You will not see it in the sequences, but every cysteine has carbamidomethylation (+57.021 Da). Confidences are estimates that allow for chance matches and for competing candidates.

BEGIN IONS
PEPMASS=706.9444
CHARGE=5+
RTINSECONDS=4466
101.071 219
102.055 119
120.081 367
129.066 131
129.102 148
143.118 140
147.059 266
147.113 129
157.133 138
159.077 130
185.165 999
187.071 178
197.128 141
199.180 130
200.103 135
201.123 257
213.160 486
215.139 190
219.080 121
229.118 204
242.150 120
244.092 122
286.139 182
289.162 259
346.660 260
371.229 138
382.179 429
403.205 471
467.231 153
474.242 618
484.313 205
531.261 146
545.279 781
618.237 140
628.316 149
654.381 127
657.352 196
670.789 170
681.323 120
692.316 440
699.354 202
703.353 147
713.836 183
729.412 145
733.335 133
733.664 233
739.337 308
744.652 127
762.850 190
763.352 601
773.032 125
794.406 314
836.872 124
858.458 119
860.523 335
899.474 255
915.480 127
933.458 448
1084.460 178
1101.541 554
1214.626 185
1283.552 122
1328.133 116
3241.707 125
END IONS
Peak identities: {"289.162": "y3", "403.205": "y4", "474.242": "y5", "545.279": "y6", "692.316": "y7", "346.660": "y7++", "763.352": "y8", "382.179": "y8++", "933.458": "y10", "467.231": "y10++", "531.261": "y11++", "213.160": "b2", "371.229": "b4", "484.313": "b5", "729.412": "b8", "858.458": "b9", "915.480": "b10", "1101.541": "b12", "1214.626": "b13", "1328.133": "b27++", "628.316": "y7-CH4SO", "699.354": "y8-CH4SO", "654.381": "b7-H2O", "185.165": "a2", "129.066": "int GA", "159.077": "int SA", "187.071": "int GE", "197.128": "int LT-H2O", "200.103": "int AQ", "201.123": "int DL-CO", "215.139": "int LT", "219.080": "int AM(+15.99)", "229.118": "int DL", "242.150": "int GLA", "244.092": "int GEG", "101.071": "Imm-Q", "102.055": "Imm-E"}
Interpretation: IVSALTSGEGADLVCEM(+15.99)SGHPSAIAQGLAM(+15.99)AANGGR (prob. 90%)
Mods: oxidation on M17 and oxidation on M30 | Mass error: +7.3 ppm | Bond coverage: 17 of 35 | Measured neutral mass: 3529.686 Da

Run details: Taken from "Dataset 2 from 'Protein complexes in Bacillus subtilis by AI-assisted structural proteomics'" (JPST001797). Species of origin: Bacillus subtilis subsp. subtilis str. 168. The sample: strain: 168; material: cell debris (insoluble fraction); treatment: in-cell crosslinking with DSSO; fraction: SCX 1, SEC 6. enzyme=trypsin. The instrument was Q Exactive HF.